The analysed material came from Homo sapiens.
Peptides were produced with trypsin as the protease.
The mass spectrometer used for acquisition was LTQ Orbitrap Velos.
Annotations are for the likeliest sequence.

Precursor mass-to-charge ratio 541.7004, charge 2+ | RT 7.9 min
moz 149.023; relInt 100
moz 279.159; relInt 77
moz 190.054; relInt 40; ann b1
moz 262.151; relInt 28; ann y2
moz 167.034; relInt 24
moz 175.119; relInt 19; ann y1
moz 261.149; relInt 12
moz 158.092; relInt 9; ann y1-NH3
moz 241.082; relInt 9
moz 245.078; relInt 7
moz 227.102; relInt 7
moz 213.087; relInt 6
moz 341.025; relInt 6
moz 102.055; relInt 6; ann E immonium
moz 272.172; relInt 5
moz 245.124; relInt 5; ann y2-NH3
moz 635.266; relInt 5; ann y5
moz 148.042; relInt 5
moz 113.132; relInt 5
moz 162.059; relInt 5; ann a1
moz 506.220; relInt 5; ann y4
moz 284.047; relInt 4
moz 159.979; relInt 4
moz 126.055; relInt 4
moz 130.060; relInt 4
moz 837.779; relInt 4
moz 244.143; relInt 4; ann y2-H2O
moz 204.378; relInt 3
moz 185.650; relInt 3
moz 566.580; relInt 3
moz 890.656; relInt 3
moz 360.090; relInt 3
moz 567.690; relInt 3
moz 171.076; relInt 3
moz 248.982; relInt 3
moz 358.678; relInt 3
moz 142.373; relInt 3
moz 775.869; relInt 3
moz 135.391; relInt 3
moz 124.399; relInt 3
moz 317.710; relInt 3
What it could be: {"[Acetyl]-M[Oxidation]EEEDESR": 0.99}
Mods: acetylation on the N-terminus and oxidation on M1
Elemental formula: C40H63N11O22S
Mass error: -0.7 ppm
Intensity explained: 28%
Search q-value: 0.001
Taxon: Homo sapiens